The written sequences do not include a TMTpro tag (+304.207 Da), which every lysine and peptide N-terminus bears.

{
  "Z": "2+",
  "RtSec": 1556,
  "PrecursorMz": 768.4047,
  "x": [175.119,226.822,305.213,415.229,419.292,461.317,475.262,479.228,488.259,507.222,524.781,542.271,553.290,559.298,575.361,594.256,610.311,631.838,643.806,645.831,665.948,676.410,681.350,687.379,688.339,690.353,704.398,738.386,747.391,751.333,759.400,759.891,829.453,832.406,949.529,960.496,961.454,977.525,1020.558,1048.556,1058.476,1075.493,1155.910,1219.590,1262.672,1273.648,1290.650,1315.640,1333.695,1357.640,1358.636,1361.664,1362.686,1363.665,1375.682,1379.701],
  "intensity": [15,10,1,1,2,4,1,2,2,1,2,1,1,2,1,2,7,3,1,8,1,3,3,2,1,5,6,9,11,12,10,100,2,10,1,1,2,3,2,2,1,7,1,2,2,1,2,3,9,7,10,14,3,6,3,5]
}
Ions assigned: 175.119 -> y1 | 488.259 -> y6 | 559.298 -> y7 | 832.406 -> y10 | 961.454 -> y11 | 1075.493 -> y12 | 461.317 -> b1 | 575.361 -> b2 | 704.398 -> b3 | 977.525 -> b6 | 1048.556 -> b7 | 524.781 -> b7^2 | 553.290 -> b8^2 | 610.311 -> b10^2 | 1290.650 -> b11 | 645.831 -> b11^2 | 681.350 -> b12^2 | 542.271 -> y7-NH3 | 1058.476 -> y12-NH3 | 687.379 -> b3-NH3 | 829.453 -> b5-NH3 | 960.496 -> b6-NH3 | 1273.648 -> b11-NH3 | 676.410 -> a3 | 1020.558 -> a7 | 759.400 -> parent-H2O^2 | 759.891 -> parent-NH3^2 | 305.213 -> intact tag
Peptide: RNEAAMAGGGAAR
Posterior probability: 0.99
Elemental formula: C55[13C]7H107N21[15N]2O20S
Theoretical neutral mass: 1534.7959 Da
Error: -0.7 ppm
Backbone bonds with an ion: 9 of 12
Protein match: Propionyl-CoA carboxylase beta chain (pccB, Q6MGR4)
Residues: 19-31
Organism: Bdellovibrio bacteriovorus
Neutral mass: 1534.795 Da

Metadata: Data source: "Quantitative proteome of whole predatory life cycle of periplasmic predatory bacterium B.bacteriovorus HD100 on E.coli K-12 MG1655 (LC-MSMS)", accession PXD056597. This sample is of Bdellovibrio bacteriovorus HD100 origin. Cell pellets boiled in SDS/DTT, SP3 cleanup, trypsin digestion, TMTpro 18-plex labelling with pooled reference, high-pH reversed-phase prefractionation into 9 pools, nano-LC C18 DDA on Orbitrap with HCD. Sample conditions: strain: HD100 and K-12 MG1655; material: cell pellet; genotype: wild type; medium: Ca/HEPES buffer. Proteins were digested with trypsin. Which instrument? Orbitrap Fusion Lumos.